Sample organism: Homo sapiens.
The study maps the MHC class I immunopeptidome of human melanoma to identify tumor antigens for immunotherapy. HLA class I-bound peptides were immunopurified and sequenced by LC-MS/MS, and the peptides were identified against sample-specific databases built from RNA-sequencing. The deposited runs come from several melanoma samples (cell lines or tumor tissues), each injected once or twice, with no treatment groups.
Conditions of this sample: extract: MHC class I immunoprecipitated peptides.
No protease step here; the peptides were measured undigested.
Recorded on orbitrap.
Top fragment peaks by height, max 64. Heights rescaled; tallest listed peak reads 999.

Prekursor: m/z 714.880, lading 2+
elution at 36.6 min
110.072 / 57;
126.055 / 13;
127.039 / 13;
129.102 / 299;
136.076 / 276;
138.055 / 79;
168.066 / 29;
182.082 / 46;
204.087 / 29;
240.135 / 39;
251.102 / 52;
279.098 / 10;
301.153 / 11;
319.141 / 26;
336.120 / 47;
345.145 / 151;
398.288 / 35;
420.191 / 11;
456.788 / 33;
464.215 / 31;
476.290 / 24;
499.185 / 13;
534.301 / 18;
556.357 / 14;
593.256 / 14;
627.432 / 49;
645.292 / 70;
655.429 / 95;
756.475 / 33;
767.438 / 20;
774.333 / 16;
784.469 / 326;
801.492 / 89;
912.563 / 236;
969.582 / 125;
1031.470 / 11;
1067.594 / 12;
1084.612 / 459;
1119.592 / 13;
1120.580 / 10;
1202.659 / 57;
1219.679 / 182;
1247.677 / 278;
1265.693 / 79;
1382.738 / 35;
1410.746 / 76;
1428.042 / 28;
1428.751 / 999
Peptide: KLRASVEKGDYY [firm]
PTMs: none
Chemical formula: C64H101N17O20
Monoisotopic mass: 1427.7409 Da
Bond coverage: 8 of 11
Species: Homo sapiens
Neutral mass: 1427.745 Da
Order not shown by the fragments: K1-R3, A4-S5
Ions assigned: {"1428.75": "prec", "1084.61": "b10", "784.47": "b7", "1247.68": "b11", "136.08": "imm(Y)", "912.56": "b8", "1219.68": "a11", "345.15": "y2", "969.58": "b9", "655.43": "b6", "645.29": "y5", "251.10": "int(DY-CO)", "627.43": "a6", "336.12": "int(GDY)", "182.08": "y1", "398.29": "b3", "756.48": "a7", "456.79": "b8^2", "464.22": "int(KGDY)", "476.29": "b9-H2O^2", "767.44": "b7-NH3", "534.30": "b10-NH3^2", "774.33": "y6", "556.36": "b5", "499.19": "y4-H2O", "1067.59": "b10-NH3", "1031.47": "y9", "301.15": "int(KGD)", "279.10": "int(DY)"}